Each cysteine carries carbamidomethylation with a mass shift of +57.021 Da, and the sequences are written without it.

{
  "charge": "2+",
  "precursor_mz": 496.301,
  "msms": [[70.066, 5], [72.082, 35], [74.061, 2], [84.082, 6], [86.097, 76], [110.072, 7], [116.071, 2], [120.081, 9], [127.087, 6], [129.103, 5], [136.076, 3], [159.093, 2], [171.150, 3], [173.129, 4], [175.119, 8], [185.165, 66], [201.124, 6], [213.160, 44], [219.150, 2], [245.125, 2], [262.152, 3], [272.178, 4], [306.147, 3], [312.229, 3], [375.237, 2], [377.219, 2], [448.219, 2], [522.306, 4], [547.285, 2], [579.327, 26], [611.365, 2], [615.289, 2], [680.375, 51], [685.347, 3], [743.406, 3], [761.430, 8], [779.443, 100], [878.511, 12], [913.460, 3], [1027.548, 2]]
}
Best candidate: IVVTGFISR - confident, 99%
PTMs: none; Theoretical neutral mass: 990.5862 Da; Intensity explained: 88%; Bond coverage: 8 of 8; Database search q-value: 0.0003; Observed mass: 990.587 Da; Residues the ladder does not order: none
Fragment matches: y1 at 175.119, y2 at 262.152, y3 at 375.237, y4 at 522.306, y5 at 579.327, y6 at 680.375, y7 at 779.443, y8 at 878.511, b2 at 213.160, b3 at 312.229, y2-NH3 at 245.125, y7-H2O at 761.430, a2 at 185.165, internal-VT-CO at 173.129, internal-VT at 201.124, internal-TGF at 306.147, Imm-V at 72.082, Imm-T at 74.061, Imm-L/I at 86.097, Imm-F at 120.081

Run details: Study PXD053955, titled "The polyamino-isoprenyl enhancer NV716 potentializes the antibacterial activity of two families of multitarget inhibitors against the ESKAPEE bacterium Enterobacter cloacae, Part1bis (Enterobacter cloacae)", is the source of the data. Taxon: Enterobacter cloacae. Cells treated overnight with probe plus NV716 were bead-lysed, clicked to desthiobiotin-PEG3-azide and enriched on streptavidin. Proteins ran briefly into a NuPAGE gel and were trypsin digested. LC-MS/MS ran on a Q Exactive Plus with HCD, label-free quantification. Recorded for this sample: strain: ATCC 23355; material: cell lysate; extract: streptavidin enrichment of click-labelled proteins. Peptides were generated by digestion with trypsin. Instrument of acquisition: Q Exactive Plus. Fragments with a clear isotope pattern were recalculated as singly charged ions.